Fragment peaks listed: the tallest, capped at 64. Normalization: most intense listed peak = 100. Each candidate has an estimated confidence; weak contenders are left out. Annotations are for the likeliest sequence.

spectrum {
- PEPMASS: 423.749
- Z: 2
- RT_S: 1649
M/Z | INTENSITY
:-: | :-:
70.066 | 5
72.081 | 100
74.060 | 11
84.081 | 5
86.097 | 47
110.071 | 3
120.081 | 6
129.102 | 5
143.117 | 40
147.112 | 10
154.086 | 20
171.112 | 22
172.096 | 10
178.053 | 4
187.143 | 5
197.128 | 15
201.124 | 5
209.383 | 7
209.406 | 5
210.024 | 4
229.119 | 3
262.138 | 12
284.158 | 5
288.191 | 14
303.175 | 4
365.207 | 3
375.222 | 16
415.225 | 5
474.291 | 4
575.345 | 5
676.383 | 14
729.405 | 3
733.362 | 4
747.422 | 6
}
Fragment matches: {"72.08": "imm(V)", "74.06": "imm(T)", "84.08": "imm(K-NH3)", "86.10": "imm(L/I)", "129.10": "y1-H2O+", "143.12": "a2+", "147.11": "y1+", "171.11": "b2+", "201.12": "int. TV", "229.12": "int. LD", "262.14": "y2+", "365.21": "y7-H2O++", "375.22": "y3+", "474.29": "y4+", "676.38": "y6+", "729.41": "y7-H2O+", "747.42": "y7+"}
Possible sequences:
1) VATTVLDK (0.99)
Mods: none
Molecular formula: C37H67N9O13
Calculated monoisotopic mass: 845.4858 Da
Explained intensity: 72%
Stretches of unproven order: none

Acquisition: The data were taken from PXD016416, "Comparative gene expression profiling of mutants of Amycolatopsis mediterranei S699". The material is from Amycolatopsis mediterranei S699. Sample details: material: cells. Proteins were proteolysed with trypsin. Spectra were acquired on Q Exactive.